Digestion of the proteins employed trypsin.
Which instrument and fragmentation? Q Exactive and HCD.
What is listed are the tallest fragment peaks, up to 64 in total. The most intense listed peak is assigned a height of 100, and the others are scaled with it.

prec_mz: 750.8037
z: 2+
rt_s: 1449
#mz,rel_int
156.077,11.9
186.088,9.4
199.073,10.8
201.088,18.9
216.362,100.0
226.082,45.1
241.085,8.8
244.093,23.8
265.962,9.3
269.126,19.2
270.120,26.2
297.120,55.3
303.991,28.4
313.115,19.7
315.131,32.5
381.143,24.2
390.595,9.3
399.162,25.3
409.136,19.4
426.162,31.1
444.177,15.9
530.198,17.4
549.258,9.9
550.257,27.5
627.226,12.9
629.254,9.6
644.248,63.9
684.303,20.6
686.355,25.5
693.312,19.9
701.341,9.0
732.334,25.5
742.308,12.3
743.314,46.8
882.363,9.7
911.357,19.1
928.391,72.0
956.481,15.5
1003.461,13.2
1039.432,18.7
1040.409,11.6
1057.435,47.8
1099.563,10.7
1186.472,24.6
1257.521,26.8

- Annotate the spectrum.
  y1 = 156.077, int. NA = 186.088, int. AE = 201.088, b2-18 = 226.082, b2 = 244.093, y2 = 270.120, b3-18 = 297.120, b3 = 315.131, y3 = 399.162, b4-18 = 426.162, b4 = 444.177, y4 = 530.198, y5-17 = 627.226, y11^2+ = 629.254, y5 = 644.248, y6 = 743.314, y8-17 = 911.357, y8 = 928.391, y9-18 = 1039.432, y9-17 = 1040.409, y9 = 1057.435, y10 = 1186.472, y11 = 1257.521

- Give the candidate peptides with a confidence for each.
  ENAEEGQVNMENH
ID confidence: 0.99

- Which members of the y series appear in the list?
  y1, y2, y3, y4, y5, y6, y8, y9, y10 and y11.